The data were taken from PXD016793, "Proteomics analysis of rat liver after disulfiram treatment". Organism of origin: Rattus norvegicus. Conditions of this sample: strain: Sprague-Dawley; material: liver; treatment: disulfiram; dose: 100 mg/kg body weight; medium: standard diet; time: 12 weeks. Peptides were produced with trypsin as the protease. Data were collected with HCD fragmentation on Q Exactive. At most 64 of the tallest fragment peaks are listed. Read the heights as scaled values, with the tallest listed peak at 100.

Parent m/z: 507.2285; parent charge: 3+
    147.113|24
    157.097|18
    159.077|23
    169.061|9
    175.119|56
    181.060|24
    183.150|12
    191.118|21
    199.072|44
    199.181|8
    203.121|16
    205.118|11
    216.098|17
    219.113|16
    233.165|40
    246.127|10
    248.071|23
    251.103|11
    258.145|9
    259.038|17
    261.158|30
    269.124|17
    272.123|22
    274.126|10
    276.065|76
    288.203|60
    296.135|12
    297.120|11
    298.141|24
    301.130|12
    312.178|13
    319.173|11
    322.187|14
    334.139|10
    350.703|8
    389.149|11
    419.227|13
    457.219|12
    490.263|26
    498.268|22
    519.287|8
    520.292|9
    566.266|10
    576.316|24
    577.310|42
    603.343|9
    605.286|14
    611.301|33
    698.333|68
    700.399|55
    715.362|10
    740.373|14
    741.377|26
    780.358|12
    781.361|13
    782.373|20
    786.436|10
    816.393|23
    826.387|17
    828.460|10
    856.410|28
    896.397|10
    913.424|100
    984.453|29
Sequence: DC[Carbamidomethyl]LFASQSGNQHR
Probability: 99%
Calculated mass: 1518.6634 Da; Error: +0.2 ppm; Backbone bonds with an ion: 9 of 12; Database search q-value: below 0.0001; Protein match: Alpha-mannosidase 2 (Man2a1, P28494); Species: Rattus norvegicus; Precursor neutral mass: 1518.664 Da; Order not fixed by the main ion series: D1-C2, G9-Q11
Ions assigned: 175.12: y1, 312.18: y2, 611.30: y5, 698.33: y6, 826.39: y7, 913.42: y8, 457.22: y8^2+, 984.45: y9, 566.27: y10^2+, 276.07: b2, 389.15: b3, 896.40: y8-NH3, 248.07: a2, 419.23: int. LFAS